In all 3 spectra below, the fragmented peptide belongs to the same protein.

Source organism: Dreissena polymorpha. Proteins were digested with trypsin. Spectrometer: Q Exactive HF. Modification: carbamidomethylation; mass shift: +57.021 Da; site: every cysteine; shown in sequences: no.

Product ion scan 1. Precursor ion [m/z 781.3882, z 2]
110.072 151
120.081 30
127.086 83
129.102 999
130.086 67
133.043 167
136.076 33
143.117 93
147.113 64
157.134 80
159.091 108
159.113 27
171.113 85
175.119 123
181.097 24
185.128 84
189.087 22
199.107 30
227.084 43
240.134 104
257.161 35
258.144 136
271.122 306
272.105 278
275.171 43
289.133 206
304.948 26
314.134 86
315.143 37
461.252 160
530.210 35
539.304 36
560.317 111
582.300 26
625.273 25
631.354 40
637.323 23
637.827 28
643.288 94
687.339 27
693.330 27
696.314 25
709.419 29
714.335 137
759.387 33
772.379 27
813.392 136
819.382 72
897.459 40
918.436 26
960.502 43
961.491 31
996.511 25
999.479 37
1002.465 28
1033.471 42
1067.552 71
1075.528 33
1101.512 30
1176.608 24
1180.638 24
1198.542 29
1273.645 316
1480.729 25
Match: CKPTDSELAVWQK [99%]
Explained peaks: 129.10 is y1-H2O; 1273.65 is y11; 271.12 is b2-H2O; 272.11 is b2-NH3; 289.13 is b2; 133.04 is a1; 461.25 is y3; 258.14 is y2-NH3; 560.32 is y4; 159.09 is Imm-W; 643.29 is int. PTDSEL; 143.12 is int. AV-CO; 314.13 is int. PTD; 171.11 is int. AV; 185.13 is int. LA; 157.13 is int. LA-CO; 130.09 is y1-NH3; 147.11 is y1; 275.17 is y2; 960.50 is y8; 631.35 is y5; 315.14 is int. WQ; 257.16 is y2-H2O; 530.21 is int. PTDSE; 1075.53 is y9; 1101.51 is b10; 199.11 is int. PT; 637.83 is y11++ M+1; 1002.47 is b9; 772.38 is precursor-H2O++; 1176.61 is y10; 181.10 is int. PT-H2O; 637.32 is y11++

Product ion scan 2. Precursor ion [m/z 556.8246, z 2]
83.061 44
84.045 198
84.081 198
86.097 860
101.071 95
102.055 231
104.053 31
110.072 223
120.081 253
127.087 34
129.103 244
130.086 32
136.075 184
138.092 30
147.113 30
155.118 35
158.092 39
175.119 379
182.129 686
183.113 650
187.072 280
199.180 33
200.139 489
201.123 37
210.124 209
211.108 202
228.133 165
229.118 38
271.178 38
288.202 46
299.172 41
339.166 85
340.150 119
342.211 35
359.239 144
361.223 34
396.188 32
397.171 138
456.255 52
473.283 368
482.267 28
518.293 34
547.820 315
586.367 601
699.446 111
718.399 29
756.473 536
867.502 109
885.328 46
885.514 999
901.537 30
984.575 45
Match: QVEGLLNALR [99%]
Explained peaks: 885.51 is y8; 86.10 is Imm-L/I; 586.37 is y5; 756.47 is y7; 200.14 is a2; 175.12 is y1; 473.28 is y4; 547.82 is precursor-H2O++; 187.07 is int. EG; 102.06 is Imm-E; 210.12 is b2-H2O; 211.11 is b2-NH3; 84.05 is Imm-E-H2O; 228.13 is b2; 359.24 is y3; 397.17 is b4-NH3; 340.15 is b3-NH3; 699.45 is y6; 867.50 is y8-H2O; 101.07 is a1; 339.17 is b3-H2O; 456.26 is y4-NH3; 288.20 is y2; 984.58 is y9; 299.17 is int. LNA; 158.09 is y1-NH3; 229.12 is int. VE; 271.18 is y2-NH3; 201.12 is int. VE-CO; 342.21 is y3-NH3; 396.19 is b4-H2O

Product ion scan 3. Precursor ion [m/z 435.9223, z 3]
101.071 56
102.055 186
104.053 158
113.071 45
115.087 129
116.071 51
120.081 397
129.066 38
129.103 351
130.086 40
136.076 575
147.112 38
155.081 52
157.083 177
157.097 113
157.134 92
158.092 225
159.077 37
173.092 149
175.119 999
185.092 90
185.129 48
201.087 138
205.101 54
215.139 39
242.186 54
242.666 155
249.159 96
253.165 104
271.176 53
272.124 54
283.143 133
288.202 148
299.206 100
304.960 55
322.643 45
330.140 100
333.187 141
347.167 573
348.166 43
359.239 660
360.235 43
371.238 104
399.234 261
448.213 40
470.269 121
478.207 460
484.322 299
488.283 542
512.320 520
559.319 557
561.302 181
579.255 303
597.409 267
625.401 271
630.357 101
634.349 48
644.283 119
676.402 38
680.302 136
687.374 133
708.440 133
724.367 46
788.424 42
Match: LKLYTGAAEAIR [99%]
Explained peaks: 175.12 is y1; 359.24 is y3; 136.08 is Imm-Y; 559.32 is y5; 488.28 is y4; 158.09 is y1-NH3; 102.06 is Imm-E; 288.20 is y2; 687.37 is y7; 470.27 is y4-H2O; 630.36 is y6; 272.12 is int. AAE; 242.19 is b2; 271.18 is y2-NH3; 788.42 is y8; 676.40 is b6

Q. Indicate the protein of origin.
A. CYRIA/CYRIB Rac1 binding domain-containing protein (DPMN_083434, A0A9D3Y9B9).

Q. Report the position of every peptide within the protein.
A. CKPTDSELAVWQK (28-40), LKLYTGAAEAIR (55-66), QVEGLLNALR (301-310).

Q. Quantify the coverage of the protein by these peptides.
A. Residues covered: 35; residues in the protein: 330; coverage: 11%.